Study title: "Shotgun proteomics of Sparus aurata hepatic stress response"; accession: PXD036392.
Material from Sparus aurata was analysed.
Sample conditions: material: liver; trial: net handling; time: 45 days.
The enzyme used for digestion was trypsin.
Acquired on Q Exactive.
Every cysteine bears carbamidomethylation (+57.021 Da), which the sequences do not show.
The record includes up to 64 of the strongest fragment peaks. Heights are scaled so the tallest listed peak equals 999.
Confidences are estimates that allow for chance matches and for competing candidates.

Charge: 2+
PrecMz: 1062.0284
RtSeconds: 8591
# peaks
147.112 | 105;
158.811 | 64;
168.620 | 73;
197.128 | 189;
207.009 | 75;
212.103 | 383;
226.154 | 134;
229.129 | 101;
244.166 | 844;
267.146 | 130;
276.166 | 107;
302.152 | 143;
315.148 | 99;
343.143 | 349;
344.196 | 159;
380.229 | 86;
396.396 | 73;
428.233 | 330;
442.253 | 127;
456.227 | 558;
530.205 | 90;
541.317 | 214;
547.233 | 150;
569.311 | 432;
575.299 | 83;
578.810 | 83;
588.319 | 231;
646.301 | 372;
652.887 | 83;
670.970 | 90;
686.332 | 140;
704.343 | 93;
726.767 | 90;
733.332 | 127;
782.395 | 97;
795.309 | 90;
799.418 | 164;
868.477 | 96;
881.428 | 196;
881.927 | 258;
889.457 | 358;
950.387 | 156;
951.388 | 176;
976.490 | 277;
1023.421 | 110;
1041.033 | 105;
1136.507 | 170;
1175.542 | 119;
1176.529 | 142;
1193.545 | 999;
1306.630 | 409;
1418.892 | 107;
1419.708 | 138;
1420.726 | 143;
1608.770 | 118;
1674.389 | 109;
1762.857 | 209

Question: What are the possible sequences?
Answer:
#1 LTFPGGMLIGCSPGFMNVPK	almost certain, 99%

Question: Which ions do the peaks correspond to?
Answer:
147.11,y1
244.17,y2
588.32,y5
889.46,y8
976.49,y9
1193.55,y11
1306.63,y12
1419.71,y13
881.43,y17²⁺
704.34,b7
226.15,y2-H2O
1175.54,y11-H2O
1176.53,y11-NH3
197.13,b2-H2O
344.20,b3-H2O
686.33,b7-H2O
799.42,b8-H2O
212.10,int PGG
302.15,int FPG
343.14,int PGGM
456.23,int PGGML
547.23,int PGFMN
569.31,int PGGMLI
646.30,int PGFMNV
881.93,y17²⁺ 13C